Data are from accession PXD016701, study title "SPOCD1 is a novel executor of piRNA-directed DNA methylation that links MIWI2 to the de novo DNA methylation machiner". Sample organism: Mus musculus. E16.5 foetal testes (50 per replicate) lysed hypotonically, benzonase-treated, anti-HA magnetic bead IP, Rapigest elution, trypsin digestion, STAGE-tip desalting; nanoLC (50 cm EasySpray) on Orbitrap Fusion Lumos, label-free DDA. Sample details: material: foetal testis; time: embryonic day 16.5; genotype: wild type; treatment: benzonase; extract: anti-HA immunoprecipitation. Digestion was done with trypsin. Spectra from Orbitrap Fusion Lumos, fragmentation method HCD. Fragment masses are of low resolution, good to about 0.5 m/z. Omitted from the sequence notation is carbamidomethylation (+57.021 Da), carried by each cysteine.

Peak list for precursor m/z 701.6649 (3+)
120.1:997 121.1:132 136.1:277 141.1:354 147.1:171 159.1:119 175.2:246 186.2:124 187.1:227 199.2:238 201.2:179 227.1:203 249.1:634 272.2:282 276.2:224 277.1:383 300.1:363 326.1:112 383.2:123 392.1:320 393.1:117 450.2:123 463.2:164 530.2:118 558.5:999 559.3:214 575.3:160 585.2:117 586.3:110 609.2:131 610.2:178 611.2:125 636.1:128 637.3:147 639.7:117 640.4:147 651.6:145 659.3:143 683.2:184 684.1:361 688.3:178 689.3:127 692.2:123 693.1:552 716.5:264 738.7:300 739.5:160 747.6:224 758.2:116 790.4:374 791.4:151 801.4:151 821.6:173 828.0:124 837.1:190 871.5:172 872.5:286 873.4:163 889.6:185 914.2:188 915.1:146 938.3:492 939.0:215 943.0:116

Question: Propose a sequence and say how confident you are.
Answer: FEDAFQSYPEVMENIKR
Assignment confidence: confident

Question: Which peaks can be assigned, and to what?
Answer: 120.1 (immonium F), 136.1 (immonium Y), 175.2 (y1), 249.1 (a2), 277.1 (b2), 392.1 (b3), 393.1 (b3+i), 463.2 (b4), 530.2 (y4), 558.5 (y9(2+)), 610.2 (b5), 659.3 (y5), 747.6 (y12(2+)), 790.4 (y6), 791.4 (y6+i), 871.5 (y7-H2O), 872.5 (y7-NH3), 873.4 (y7-NH3+i), 889.6 (y7), 914.2 (y15(2+))

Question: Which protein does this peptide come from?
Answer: RNA helicase (Ddx43, D3Z6P9), residues 241 to 257.

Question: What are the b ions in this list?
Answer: b2, b3, b4 and b5.

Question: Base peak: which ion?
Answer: For m/z 558.5, the assignment is y9(2+): the last 9 residues (PEVMENIKR), charge 2+.

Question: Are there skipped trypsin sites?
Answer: Total missed: 1 (after K16).